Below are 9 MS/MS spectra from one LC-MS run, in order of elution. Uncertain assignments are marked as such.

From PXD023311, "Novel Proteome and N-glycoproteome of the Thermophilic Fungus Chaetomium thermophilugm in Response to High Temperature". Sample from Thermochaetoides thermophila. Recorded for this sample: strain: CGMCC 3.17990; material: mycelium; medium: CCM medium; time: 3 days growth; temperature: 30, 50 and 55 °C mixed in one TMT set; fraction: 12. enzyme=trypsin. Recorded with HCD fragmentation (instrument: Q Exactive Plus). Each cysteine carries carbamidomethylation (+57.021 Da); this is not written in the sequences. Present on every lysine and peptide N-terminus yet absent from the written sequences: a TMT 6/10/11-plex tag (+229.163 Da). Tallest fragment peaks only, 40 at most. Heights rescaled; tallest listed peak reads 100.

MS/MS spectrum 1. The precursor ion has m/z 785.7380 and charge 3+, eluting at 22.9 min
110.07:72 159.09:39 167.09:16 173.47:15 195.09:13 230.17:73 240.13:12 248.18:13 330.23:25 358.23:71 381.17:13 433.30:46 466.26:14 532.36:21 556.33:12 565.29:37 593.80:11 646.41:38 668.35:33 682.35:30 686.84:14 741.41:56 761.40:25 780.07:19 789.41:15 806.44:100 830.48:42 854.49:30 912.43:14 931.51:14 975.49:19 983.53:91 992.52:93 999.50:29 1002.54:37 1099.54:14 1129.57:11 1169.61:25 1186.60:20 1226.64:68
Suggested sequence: no peptide assigned

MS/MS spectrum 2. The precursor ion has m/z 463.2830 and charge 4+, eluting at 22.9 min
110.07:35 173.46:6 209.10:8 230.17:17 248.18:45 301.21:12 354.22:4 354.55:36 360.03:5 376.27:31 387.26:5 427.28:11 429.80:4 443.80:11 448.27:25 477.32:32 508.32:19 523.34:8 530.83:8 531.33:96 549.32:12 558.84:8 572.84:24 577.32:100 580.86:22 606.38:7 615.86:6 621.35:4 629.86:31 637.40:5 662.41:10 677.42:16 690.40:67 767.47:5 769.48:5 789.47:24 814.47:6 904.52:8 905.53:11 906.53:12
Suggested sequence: KWLEENLTK isolated at M+2
Estimated confidence: 85%
Could also be: KWLEEN[Deamidated]LTK isolated at M+1 (5%)
Modified residues: only the fixed ones; Monoisotopic mass: 1847.1125 Da; Explained intensity: 22%; Bond coverage: 7 of 8; Organism: Chaetomium thermophilum
Assigned peaks, assuming the first: intact tag at 230.17 | y(1) at 376.27 | b(2)²⁺ at 387.26 | b(3)²⁺ at 443.80 | y(2) at 477.32 | b(4)²⁺ at 508.32 | b(5)²⁺ at 572.84 | b(6)-NH3²⁺ at 621.35 | b(6)²⁺ at 629.86

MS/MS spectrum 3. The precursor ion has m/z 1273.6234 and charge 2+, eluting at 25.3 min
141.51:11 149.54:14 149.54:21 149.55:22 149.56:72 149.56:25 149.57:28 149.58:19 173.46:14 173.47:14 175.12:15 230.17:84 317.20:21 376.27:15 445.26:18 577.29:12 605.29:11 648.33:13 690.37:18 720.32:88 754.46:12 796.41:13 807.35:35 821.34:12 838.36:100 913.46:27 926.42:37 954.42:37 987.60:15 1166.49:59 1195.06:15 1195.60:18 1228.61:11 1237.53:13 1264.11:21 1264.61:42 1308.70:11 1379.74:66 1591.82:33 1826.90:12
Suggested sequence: SQCDSFPDALKPGCYWR isolated at M+1
Estimated confidence: 99%
Could also be: -
Modified residues: only the fixed ones; Monoisotopic mass: 2544.2295 Da; Explained intensity: 70%; Bond coverage: 10 of 16; Organism: Chaetomium thermophilum
Assigned peaks: y(1) at 175.12 | intact tag at 230.17 | b(1) at 317.20 | b(2) at 445.26 | a(3) at 577.29 | b(3) at 605.29 | y(9)²⁺ at 690.37 | b(4) at 720.32 | internal PDALK at 754.46 | y(11)²⁺ at 796.41 | b(5) at 807.35 | y(6)-NH3 at 821.34 | y(6) at 838.36 | y(13)²⁺ at 913.46 | a(6) at 926.42 | b(6) at 954.42 | b(8) at 1166.49 | b(9) at 1237.53 | parent-H2O²⁺ at 1264.11 | parent-NH3²⁺ at 1264.61 | y(8) at 1308.70 | y(9) at 1379.74 | y(11) at 1591.82

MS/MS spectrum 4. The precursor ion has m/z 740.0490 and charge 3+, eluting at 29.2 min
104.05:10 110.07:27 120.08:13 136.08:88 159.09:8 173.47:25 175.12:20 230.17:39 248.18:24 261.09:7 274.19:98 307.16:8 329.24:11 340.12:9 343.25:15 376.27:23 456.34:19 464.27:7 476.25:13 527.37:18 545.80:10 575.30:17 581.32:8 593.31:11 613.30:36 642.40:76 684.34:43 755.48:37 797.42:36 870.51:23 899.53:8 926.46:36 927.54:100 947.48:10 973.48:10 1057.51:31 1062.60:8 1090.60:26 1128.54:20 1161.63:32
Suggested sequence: LIADLN[Deamidated]GYAMELAHSDVR
Estimated confidence: 99%
Could also be: -
Modified residues: deamidation on N6; Monoisotopic mass: 2217.1303 Da; Explained intensity: 83%; Bond coverage: 16 of 17; Organism: Chaetomium thermophilum
Assigned peaks: immonium M at 104.05 | immonium H at 110.07 | immonium Y at 136.08 | y(1) at 175.12 | intact tag at 230.17 | internal ME at 261.09 | y(2) at 274.19 | y(5)²⁺ at 307.16 | internal HSD at 340.12 | b(1) at 343.25 | b(2) at 456.34 | y(4) at 476.25 | b(3) at 527.37 | y(5) at 613.30 | b(4) at 642.40 | y(6) at 684.34 | b(5) at 755.48 | y(7) at 797.42 | b(6) at 870.51 | a(7) at 899.53 | y(8) at 926.46 | b(7) at 927.54 | y(9) at 1057.51 | a(8) at 1062.60 | b(8) at 1090.60 | y(10) at 1128.54 | b(9) at 1161.63

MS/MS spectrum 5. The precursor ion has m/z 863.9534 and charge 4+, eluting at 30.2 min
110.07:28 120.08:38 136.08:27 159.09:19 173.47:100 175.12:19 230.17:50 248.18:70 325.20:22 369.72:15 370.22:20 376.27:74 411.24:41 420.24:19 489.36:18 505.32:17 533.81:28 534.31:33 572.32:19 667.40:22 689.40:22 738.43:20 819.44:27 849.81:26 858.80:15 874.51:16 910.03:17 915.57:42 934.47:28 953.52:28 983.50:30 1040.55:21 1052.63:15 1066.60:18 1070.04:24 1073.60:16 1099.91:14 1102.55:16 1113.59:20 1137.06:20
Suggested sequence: APPTAATNLIAGGGAGMM[Oxidation]EALVCHPLDTIK isolated at M+1
Estimated confidence: 45%
Could also be: APPTAATNLIAGGGAGM[Oxidation]MEALVCHPLDTIK isolated at M+1 (45%)
Organism: Chaetomium thermophilum
Assigned peaks, assuming the first: immonium H at 110.07 | intact tag at 230.17 | y(1) at 376.27 | y(2) at 489.36 | b(5) at 667.40 | b(6) at 738.43 | y(6) at 915.57 | b(8) at 953.52 | y(7) at 1052.63 | b(9) at 1066.60 | y(20)²⁺ at 1137.06

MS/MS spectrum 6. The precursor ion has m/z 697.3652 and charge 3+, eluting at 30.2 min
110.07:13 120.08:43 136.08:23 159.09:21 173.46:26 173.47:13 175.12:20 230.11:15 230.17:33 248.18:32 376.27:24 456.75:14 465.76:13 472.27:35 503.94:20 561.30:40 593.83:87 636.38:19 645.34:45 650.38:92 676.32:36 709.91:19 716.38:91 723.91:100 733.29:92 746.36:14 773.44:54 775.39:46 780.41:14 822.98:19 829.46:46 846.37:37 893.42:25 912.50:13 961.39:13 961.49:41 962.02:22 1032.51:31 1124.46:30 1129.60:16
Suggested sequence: QTADAITQAWVDGQ[Deamidated]SLR
Estimated confidence: 85%
Could also be: -
Modified residues: deamidation on Q14; Monoisotopic mass: 2089.0643 Da; Explained intensity: 32%; Bond coverage: 9 of 16; Organism: Chaetomium thermophilum
Assigned peaks: immonium W at 159.09 | y(1) at 175.12 | intact tag at 230.17 | y(5) at 561.30 | b(4) at 645.34 | y(6) at 676.32 | b(5) at 716.38 | y(7) at 775.39 | b(6) at 829.46 | b(7)-H2O at 912.50 | y(9) at 1032.51 | b(9) at 1129.60

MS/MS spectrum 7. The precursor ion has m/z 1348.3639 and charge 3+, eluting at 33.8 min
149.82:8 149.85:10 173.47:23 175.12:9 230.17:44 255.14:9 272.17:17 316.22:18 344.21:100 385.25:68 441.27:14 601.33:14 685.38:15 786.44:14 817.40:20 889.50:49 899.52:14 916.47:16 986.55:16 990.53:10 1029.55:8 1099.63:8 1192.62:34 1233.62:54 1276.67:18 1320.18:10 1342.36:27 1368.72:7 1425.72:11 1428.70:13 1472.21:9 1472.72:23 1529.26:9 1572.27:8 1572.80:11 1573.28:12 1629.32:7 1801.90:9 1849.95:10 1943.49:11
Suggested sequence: NPPFTLSLSGCSPSTTSVSDLKDYIVSETDLPR isolated at M+1
Estimated confidence: 99%
Could also be: -
Modified residues: only the fixed ones; Monoisotopic mass: 4041.0658 Da; Explained intensity: 85%; Bond coverage: 20 of 32; Organism: Chaetomium thermophilum
Assigned peaks: y(1) at 175.12 | intact tag at 230.17 | y(2)-NH3 at 255.14 | y(2) at 272.17 | a(1) at 316.22 | b(1) at 344.21 | y(3) at 385.25 | b(2) at 441.27 | y(5) at 601.33 | b(4) at 685.38 | b(5) at 786.44 | y(7) at 817.40 | y(13)²⁺ at 889.50 | b(6) at 899.52 | y(8) at 916.47 | b(7) at 986.55 | y(15)²⁺ at 990.53 | y(9) at 1029.55 | b(8) at 1099.63 | y(10) at 1192.62 | y(32)³⁺ at 1233.62 | y(21)²⁺ at 1276.67 | y(22)²⁺ at 1320.18 | parent-NH3³⁺ at 1342.36 | b(23)²⁺ at 1425.72 | y(24)²⁺ at 1428.70 | y(25)²⁺ at 1472.21 | b(12)-H2O at 1472.72 | y(27)²⁺ at 1572.27

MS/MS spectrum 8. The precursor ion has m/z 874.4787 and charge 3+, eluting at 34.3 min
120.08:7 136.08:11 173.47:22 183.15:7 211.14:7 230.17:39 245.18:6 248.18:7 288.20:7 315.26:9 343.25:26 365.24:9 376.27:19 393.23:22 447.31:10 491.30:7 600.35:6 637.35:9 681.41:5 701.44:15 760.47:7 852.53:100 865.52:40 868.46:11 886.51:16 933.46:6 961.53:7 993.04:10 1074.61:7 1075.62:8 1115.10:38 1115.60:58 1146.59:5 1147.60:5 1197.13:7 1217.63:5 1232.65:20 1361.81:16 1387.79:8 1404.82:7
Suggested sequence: YPFPLNLPIVAGSDGAGTVVAVGR + a sodium ion in place of a proton (+21.982 Da) (site open)
Estimated confidence: 40%
Could also be: -
Assigned peaks: immonium F at 120.08 | immonium Y at 136.08 | intact tag at 230.17 | a(1) at 365.24 | b(1) at 393.23 | b(3) at 637.35 | y(10) at 886.51 | b(6) at 961.53 | y(21)²⁺ at 993.04 | b(7) at 1074.61 | b(7)+i at 1075.62 | y(23)²⁺ at 1115.10 | y(23)²⁺+i at 1115.60

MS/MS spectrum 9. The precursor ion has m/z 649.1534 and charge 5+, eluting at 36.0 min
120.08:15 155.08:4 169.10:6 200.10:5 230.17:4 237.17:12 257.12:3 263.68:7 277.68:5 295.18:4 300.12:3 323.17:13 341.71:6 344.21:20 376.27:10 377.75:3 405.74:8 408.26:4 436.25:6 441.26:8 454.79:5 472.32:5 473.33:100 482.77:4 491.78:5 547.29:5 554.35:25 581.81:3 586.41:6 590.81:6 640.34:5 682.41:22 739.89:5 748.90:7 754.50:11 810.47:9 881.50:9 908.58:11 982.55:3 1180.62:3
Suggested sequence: NPLQQATESVQAFFSAQAANPGPAIPK isolated at M+1
Estimated confidence: 80%
Could also be: NPLQQATESVQAFFSAQAAN[Deamidated]PGPAIPK (5%)
Organism: Chaetomium thermophilum
Assigned peaks, assuming the first: immonium F at 120.08 | internal PG at 155.08 | internal PA at 169.10 | internal QA at 200.10 | intact tag at 230.17 | y(2)²⁺ at 237.17 | internal QQ at 257.12 | internal PGPA at 323.17 | b(1) at 344.21 | y(1) at 376.27 | y(5)²⁺ at 377.75 | internal PGPAI at 436.25 | y(7)²⁺ at 454.79 | y(2) at 473.33 | b(3) at 554.35 | y(3) at 586.41 | b(4) at 682.41 | y(5) at 754.50 | b(5) at 810.47 | b(6) at 881.50 | y(7) at 908.58 | b(7) at 982.55 | y(21)²⁺ at 1180.62